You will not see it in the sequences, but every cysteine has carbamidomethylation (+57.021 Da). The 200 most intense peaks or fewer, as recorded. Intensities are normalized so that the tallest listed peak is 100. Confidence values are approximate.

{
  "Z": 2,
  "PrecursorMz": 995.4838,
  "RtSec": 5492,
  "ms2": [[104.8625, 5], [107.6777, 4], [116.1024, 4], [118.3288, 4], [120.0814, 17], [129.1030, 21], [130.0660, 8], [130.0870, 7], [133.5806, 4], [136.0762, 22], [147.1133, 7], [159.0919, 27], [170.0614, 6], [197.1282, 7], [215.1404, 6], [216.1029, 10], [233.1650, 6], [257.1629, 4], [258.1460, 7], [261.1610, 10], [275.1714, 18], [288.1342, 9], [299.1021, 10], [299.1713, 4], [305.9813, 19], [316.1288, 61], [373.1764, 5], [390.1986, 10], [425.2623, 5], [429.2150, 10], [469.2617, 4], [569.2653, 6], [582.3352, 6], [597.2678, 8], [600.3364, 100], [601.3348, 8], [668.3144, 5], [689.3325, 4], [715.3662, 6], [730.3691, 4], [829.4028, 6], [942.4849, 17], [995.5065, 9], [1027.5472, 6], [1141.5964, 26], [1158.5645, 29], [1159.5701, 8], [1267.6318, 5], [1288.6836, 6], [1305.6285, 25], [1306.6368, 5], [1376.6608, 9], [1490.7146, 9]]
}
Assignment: WELANAFSELNDPIDQK [high, 99%]
Modifications: none | Elemental formula: C89H132N22O30 | Calculated mass: 1988.9480 Da | Error: +2.5 ppm | Bonds covered: 13 of 16 | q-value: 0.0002 | Order taken from the database: W1-E2, S8-E9, P13-I14
Ions assigned: imm F 120.0814 | y1-H2O 129.1030 | y1-NH3 130.0870 | y1 147.1133 | imm W 159.0919 | y2-H2O 257.1629 | y2-NH3 258.1460 | y2 275.1714 | a2 288.1342 | int(LAN) 299.1713 | b2 316.1288 | y3-NH3 373.1764 | y3 390.1986 | b3 429.2150 | y5-H2O 582.3352 | b5-NH3 597.2678 | y5 600.3364 | y5 13C 601.3348 | b6-NH3 668.3144 | y6 715.3662 | y7 829.4028 | y8 942.4849 | y10 1158.5645 | y10 13C 1159.5701 | y11 1305.6285 | y11 13C 1306.6368 | y12 1376.6608 | y13 1490.7146

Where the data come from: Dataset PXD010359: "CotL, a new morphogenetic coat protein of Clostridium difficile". Organism(s): Clostridioides difficile 630. The sample was digested using trypsin. Fragmentation was carried out by HCD, with Q Exactive HF as the instrument.